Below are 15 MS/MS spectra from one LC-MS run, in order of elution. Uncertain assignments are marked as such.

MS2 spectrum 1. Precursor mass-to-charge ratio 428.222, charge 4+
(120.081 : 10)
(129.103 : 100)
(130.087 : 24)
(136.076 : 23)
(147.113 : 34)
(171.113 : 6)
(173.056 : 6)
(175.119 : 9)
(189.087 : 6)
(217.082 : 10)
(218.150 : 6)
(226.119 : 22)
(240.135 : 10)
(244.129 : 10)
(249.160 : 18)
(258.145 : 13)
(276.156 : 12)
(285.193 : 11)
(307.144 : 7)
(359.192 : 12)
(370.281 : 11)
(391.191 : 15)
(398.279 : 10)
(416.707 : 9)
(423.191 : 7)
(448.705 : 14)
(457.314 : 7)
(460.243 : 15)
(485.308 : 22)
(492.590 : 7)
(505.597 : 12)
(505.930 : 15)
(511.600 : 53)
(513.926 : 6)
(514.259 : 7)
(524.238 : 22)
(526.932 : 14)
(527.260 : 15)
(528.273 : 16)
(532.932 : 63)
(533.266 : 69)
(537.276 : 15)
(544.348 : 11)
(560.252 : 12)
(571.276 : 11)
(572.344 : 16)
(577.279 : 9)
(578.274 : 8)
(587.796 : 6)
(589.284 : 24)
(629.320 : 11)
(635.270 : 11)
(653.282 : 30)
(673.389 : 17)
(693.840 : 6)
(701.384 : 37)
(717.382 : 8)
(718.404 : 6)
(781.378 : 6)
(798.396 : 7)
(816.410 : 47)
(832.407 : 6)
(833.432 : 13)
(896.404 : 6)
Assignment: unidentified
Measured neutral mass: 1708.859 Da

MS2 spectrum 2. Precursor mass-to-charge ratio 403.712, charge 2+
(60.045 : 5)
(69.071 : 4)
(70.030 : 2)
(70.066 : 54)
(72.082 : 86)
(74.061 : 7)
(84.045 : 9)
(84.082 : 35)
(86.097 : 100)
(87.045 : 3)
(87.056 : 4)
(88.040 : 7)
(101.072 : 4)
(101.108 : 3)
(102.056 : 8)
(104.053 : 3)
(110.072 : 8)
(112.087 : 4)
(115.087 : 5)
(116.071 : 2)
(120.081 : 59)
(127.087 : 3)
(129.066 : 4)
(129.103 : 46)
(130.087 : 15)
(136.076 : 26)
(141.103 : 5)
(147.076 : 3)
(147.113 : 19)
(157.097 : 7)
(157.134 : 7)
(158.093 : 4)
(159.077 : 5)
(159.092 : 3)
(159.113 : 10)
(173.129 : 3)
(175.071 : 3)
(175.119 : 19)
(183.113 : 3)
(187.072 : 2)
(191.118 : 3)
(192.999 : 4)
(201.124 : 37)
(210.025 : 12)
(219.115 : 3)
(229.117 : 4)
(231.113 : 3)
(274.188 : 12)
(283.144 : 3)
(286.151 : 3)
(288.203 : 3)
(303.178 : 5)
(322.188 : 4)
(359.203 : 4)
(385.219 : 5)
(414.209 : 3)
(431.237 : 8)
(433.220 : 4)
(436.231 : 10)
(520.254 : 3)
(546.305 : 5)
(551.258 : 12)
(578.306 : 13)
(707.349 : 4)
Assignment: VEAANFR
Estimated confidence: toss-up
Measured neutral mass: 805.409 Da
Peaks accounted for: 72.082 = V immonium; 120.081 = F immonium; 201.124 = a2+; 175.119 = y1+; 578.306 = y5+; 436.231 = y3+; 84.045 = E-H2O immonium; 102.056 = E immonium; 707.349 = y6+; 229.117 = b2+; 158.093 = y1-NH3+; 322.188 = y2+; 87.056 = N immonium; 112.087 = R-NH3 immonium

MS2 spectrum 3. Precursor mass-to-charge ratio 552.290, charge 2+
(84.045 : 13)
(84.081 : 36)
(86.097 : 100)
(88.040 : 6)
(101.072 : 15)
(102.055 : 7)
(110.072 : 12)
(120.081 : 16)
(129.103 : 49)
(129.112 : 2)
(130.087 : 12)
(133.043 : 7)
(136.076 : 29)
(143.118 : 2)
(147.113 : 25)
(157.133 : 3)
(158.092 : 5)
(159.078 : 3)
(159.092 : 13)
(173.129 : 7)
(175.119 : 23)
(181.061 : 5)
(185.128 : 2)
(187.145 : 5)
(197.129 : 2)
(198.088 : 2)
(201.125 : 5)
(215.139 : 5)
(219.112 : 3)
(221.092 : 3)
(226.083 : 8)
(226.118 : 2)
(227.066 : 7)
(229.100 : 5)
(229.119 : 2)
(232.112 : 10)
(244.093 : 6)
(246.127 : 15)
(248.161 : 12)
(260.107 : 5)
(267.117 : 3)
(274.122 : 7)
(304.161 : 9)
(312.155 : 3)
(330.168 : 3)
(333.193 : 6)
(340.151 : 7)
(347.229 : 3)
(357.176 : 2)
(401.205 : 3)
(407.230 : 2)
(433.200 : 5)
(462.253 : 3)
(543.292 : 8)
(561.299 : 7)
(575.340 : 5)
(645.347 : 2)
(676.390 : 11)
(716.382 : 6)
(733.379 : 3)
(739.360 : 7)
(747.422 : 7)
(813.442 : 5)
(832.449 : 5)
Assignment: unassigned
Measured neutral mass: 1102.565 Da

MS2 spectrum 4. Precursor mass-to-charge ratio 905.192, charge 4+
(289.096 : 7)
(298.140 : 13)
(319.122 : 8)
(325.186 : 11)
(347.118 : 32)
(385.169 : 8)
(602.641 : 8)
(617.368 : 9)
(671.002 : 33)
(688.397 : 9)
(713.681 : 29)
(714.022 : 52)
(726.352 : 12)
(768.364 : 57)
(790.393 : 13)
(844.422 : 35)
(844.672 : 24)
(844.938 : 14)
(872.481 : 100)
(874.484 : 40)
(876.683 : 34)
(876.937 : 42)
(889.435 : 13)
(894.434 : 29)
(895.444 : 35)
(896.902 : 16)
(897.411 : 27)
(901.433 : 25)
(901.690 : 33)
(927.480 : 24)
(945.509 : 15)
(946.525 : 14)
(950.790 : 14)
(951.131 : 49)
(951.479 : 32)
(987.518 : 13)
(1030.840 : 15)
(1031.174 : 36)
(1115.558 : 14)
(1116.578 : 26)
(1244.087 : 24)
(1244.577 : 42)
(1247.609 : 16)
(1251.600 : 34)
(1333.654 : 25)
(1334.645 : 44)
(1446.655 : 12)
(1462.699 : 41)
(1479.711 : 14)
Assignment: no reliable match
Measured neutral mass: 3616.739 Da

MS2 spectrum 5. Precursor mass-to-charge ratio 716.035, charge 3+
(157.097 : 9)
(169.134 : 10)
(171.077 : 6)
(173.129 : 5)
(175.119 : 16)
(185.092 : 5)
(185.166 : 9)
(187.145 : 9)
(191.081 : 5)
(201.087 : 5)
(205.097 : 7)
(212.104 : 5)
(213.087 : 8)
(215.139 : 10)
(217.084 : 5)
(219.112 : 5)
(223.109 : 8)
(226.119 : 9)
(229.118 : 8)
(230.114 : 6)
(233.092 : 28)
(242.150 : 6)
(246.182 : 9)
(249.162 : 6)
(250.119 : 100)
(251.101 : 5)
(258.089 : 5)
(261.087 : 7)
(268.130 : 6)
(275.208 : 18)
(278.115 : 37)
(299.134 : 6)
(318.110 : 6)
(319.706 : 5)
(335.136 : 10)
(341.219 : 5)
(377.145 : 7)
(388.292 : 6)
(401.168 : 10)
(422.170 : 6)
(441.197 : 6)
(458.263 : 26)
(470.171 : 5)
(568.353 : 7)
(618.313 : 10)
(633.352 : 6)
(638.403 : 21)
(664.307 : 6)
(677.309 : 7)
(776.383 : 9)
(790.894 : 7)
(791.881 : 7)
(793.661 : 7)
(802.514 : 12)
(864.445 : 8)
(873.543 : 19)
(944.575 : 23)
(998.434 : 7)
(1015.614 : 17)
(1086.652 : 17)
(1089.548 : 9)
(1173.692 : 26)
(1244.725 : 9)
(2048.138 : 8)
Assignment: no reliable match
Measured neutral mass: 2145.083 Da

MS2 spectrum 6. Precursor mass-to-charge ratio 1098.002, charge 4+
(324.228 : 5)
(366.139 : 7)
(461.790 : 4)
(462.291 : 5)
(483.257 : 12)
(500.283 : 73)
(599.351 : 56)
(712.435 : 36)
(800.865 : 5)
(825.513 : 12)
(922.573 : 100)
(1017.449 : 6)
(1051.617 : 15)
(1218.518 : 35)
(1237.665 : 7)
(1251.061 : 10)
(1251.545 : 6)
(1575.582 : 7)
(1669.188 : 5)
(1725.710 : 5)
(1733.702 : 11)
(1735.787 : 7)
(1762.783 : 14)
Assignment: unknown
Measured neutral mass: 4387.979 Da

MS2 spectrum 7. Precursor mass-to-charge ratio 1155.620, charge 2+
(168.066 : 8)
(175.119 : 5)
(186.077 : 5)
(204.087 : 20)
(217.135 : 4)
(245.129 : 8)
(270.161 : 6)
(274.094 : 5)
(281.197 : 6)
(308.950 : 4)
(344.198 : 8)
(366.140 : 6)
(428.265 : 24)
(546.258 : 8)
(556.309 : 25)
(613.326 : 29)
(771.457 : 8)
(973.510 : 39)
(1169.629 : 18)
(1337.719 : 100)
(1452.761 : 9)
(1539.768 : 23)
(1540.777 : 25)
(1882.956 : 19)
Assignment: KLWPFVSDPAPVPSSQAAVSAR
Estimated confidence: very likely
Molecular formula: C106H164N28O30 | Explained intensity: 78% | Cleavages seen: 7 of 21 | Protein match: Syntaxin-binding protein 2 (Stxbp2, Q64324) | Protein's organism: Mus musculus | Measured neutral mass: 2309.225 Da | Order not fixed by the main ion series: K1-W3, P4-V6, P9-A10, P11-V12, P13-A21
Peaks accounted for: 1337.719 = b12+; 973.510 = b8+; 556.309 = y6-H2O+; 1540.777 = y16+ isotope; 428.265 = b3+; 1539.768 = y16+; 1882.956 = y19+; 1169.629 = y12+; 1452.761 = y15+; 344.198 = PFV internal; 546.258 = PFVSD internal; 771.457 = b6+; 245.129 = PF internal; 175.119 = y1+; 217.135 = PF-CO internal

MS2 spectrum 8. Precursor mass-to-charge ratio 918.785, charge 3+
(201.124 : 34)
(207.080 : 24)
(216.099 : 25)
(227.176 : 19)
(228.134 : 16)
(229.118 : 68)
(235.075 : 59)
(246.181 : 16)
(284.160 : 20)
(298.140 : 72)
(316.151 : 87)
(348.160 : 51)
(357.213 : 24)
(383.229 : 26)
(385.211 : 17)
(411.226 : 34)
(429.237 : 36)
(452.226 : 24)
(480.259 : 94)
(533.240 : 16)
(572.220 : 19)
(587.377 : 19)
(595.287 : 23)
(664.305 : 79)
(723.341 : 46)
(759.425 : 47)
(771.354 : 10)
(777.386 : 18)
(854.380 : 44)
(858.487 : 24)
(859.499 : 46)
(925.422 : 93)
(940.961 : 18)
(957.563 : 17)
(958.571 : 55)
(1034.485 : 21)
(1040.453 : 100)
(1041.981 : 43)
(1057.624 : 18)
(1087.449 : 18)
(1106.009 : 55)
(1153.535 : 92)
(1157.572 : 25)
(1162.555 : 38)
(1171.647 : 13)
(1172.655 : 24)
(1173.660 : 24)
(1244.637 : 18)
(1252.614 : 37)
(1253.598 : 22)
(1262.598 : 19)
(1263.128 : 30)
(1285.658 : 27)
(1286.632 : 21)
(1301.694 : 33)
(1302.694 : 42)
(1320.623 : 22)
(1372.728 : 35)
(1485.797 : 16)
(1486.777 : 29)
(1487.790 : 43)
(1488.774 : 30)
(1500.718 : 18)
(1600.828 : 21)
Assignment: unidentified
Measured neutral mass: 2753.333 Da

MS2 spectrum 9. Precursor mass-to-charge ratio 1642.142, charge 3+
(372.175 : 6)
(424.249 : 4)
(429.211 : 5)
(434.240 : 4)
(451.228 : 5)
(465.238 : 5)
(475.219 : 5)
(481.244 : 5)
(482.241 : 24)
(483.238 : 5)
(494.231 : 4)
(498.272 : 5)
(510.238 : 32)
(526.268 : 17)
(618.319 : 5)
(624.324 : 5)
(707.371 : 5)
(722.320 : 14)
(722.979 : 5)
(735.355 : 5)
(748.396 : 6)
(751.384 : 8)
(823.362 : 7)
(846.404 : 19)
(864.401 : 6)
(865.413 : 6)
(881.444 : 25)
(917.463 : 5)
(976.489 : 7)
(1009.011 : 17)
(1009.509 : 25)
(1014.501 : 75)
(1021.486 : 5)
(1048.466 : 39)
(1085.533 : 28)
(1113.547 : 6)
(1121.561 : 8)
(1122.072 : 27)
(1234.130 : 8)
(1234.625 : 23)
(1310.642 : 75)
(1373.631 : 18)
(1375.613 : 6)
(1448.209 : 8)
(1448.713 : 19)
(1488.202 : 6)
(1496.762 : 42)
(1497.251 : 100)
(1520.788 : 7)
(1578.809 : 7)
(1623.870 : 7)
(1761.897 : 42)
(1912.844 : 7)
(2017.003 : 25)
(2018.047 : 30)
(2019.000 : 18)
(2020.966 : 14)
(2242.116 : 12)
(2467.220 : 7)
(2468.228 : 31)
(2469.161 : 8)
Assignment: no confident match
Measured neutral mass: 4923.404 Da

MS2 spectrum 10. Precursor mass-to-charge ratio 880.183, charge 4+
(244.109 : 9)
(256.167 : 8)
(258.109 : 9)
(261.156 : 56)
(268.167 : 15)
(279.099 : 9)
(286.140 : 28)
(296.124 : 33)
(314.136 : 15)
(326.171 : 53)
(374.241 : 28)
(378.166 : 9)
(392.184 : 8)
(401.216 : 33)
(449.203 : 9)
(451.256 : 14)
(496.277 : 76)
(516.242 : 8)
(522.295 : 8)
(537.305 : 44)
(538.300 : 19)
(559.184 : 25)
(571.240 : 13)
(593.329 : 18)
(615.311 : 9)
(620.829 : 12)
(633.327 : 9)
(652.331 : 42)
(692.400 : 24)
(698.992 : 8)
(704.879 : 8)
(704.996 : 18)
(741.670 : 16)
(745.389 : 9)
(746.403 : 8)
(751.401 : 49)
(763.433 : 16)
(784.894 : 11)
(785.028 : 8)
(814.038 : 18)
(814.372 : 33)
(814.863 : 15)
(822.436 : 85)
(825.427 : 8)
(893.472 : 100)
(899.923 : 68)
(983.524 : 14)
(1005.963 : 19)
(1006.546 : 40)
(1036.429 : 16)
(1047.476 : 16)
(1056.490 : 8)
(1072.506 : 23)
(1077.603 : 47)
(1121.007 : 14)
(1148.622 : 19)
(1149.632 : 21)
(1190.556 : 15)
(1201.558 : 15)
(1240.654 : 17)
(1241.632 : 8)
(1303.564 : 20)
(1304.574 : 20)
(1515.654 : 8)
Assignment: no reliable match
Measured neutral mass: 3516.703 Da

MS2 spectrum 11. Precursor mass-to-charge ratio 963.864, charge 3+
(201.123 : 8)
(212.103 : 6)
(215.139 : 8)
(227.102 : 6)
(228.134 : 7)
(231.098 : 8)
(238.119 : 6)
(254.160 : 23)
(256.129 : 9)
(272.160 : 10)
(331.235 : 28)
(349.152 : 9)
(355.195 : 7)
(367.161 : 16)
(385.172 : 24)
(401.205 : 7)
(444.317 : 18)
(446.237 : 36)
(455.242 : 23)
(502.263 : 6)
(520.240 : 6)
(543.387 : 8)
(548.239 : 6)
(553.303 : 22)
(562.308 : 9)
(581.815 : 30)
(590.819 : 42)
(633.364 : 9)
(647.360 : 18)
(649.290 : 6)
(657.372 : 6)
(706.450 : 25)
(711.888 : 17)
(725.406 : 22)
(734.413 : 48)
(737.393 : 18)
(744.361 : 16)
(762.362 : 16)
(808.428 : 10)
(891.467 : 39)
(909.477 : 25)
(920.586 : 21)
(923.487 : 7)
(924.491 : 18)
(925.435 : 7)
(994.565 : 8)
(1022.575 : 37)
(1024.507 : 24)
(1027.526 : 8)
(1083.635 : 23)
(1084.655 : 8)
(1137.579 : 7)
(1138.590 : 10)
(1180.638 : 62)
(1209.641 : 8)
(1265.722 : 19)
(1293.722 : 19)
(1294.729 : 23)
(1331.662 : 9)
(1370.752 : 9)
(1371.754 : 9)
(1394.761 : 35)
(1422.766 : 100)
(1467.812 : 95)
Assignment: unidentified
Measured neutral mass: 2888.570 Da

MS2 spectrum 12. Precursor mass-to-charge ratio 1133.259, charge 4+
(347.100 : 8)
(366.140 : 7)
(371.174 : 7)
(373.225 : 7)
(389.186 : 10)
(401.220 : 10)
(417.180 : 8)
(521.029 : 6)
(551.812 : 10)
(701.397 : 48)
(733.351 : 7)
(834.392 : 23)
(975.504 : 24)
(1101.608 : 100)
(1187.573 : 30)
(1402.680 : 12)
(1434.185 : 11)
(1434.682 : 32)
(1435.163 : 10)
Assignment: unidentified
Measured neutral mass: 4529.007 Da

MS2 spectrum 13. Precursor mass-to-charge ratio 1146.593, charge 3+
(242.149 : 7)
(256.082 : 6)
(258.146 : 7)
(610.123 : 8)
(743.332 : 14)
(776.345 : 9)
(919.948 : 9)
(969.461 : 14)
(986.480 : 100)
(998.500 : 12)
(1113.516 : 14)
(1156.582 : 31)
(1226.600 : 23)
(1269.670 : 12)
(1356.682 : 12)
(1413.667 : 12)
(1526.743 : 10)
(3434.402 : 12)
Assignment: no reliable match
Measured neutral mass: 3436.757 Da

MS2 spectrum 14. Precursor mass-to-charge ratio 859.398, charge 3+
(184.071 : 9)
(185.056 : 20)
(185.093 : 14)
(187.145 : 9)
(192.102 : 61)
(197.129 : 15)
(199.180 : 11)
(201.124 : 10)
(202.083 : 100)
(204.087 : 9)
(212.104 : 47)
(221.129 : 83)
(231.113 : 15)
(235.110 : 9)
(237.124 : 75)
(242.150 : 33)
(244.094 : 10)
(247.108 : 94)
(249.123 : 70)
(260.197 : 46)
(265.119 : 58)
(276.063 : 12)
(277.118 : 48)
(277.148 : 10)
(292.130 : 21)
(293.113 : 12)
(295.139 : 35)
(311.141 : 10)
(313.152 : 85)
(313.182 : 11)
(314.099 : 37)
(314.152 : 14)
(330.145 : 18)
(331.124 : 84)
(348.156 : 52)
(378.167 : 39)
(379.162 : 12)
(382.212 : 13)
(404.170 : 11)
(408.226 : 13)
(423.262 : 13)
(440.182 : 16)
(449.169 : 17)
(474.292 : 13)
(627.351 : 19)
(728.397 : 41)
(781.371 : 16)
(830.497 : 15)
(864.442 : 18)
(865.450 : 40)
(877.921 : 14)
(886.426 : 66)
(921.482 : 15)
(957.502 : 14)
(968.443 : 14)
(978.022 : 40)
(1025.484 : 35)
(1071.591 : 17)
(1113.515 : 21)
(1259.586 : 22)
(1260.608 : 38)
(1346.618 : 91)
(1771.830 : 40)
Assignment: unidentified
Measured neutral mass: 2575.172 Da

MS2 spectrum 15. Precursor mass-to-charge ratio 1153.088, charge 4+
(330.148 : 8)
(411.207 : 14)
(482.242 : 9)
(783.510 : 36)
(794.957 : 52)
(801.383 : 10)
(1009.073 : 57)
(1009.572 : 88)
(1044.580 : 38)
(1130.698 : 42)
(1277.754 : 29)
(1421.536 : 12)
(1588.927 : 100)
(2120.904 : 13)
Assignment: no confident match
Measured neutral mass: 4608.323 Da

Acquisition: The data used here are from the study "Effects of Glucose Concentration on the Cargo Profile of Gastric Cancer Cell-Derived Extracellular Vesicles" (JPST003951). The sample was sourced from Mus musculus. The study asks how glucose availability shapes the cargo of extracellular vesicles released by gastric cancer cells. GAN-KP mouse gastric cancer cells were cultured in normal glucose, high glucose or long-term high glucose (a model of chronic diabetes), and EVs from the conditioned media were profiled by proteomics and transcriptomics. Protease: trypsin. Which instrument? Q Exactive.